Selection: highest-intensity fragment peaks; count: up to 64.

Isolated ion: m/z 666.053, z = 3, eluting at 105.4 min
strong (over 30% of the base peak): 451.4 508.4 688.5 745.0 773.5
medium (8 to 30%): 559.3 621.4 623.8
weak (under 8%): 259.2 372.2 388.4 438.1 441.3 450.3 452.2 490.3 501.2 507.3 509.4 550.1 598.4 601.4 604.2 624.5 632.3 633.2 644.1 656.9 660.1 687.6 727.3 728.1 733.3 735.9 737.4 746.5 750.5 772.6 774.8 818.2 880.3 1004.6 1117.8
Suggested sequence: (tmtpro)-VQTLEELEELGK(tmtpro)
Match confidence: high, 99%
Modified residues: a TMTpro tag on the N-terminus and a TMTpro tag on K12
Share of listed intensity explained: 84%
Bonds covered: 7 of 11
Observed mass: 1995.137 Da
Residues whose order the peaks leave open: V1-L4
Ion assignments:
- y1+, 451.4
- y2+, 508.4
- y3+, 621.4
- b4+, 746.5
- b6+, 1004.6
- b7+, 1117.8
- b7++, 559.3
- b8++, 623.8
- b9++, 688.5
- b10++, 745.0
- b11++, 773.5
- y2-H2O+, 490.3
- y1+ isotope, 452.2
- y2+ isotope, 509.4

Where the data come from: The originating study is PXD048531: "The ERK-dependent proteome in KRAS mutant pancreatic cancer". The sample derives from Homo sapiens. Recorded for this sample: material: cultured cells; health: pancreatic ductal adenocarcinoma (KRAS mutant); extract: total peptides (global proteome); multiplexed conditions: SCH772984 1 uM vs vehicle (DMSO), 1 h and 24 h; fraction: 16. Digestion protease: trypsin. MS2 spectra: CID, acquired on Orbitrap Fusion Lumos. Fragment masses are of low resolution, good to about 0.5 m/z.